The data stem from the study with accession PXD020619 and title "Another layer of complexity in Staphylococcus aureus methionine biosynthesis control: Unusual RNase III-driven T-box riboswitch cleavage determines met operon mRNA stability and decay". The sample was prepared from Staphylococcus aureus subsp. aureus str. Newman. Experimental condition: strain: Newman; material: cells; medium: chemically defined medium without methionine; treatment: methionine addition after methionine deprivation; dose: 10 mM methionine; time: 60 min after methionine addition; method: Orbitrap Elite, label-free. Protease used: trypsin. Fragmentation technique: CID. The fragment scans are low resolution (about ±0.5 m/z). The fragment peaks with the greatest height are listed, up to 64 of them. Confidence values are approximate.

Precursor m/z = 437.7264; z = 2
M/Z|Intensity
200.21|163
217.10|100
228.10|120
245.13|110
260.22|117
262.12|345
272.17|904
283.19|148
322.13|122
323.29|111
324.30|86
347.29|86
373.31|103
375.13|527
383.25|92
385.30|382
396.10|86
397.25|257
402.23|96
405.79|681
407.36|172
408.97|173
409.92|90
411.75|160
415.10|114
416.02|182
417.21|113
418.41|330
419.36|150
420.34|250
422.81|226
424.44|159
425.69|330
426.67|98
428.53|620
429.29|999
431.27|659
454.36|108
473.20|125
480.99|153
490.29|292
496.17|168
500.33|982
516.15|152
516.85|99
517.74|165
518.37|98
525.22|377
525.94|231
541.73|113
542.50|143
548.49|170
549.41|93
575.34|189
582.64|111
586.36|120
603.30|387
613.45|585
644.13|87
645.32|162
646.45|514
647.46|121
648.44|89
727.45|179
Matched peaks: y2 +PR at 272.17, y3 +I at 385.30, y4 +D at 500.33, y5 +L at 613.45, y6 +N at 727.45, b2 +M(ox)N at 262.12, b3 +L at 375.13, b4 +D at 490.29, b5 +I at 603.30, b2-NH3 at 245.13, b4-NH3 at 473.20, a3 at 347.29, p-H2O²⁺ at 428.53
ID: M(ox)NLDIPR
Estimated probability: 0.98
Chemical formula: C36H63N11O12S
Calculated monoisotopic mass: 873.4378 Da
Intensity explained: 36%
Bond coverage: 5 of 6
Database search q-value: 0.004
Protein: Alcohol dehydrogenase (adh, Q99W07)
Position in protein: 267-273
Species: Staphylococcus aureus
Order not shown by the fragments: P6-R7